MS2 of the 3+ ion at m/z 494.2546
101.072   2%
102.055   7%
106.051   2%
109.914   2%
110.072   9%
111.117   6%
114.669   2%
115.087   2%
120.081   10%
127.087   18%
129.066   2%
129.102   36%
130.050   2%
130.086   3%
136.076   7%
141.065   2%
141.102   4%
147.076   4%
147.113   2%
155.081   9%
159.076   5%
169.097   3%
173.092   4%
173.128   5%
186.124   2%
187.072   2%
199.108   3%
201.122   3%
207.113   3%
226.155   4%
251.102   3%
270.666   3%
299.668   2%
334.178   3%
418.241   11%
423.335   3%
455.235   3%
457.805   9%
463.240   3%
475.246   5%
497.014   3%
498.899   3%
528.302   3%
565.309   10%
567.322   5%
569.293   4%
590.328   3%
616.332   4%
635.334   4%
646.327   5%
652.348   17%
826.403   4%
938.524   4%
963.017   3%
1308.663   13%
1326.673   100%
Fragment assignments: 120.081 (Imm-F), 127.087 (a2), 155.081 (b2), 173.128 (internal IS-28), 201.122 (internal IS), 418.241 (y4), 455.235 (b5), 475.246 (y14^3+), 565.309 (y5), 635.334 (y12^2+), 652.348 (y6), 826.403 (y8), 1308.663 (y13-18), 1326.673 (y13)
Candidate sequences:
#1 GPGSRISSSSFSRVG - firm, 99%
Chemical formula: C61H101N21O22
Calculated monoisotopic mass: 1479.7430 Da
Error: -0.7 ppm
Cleavages seen: 8 of 14
Source protein: Keratin, type II cytoskeletal 8 (KRT8, P05787)
Observed mass: 1479.742 Da
Stretches of unproven order: S4-R5, I6-S7, S12-G15

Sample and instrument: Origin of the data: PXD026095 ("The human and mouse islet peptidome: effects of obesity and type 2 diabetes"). Organisms in this study: Homo sapiens and Mus musculus. Peptides analyzed as is, no protease digest. Instrument used: Q Exactive.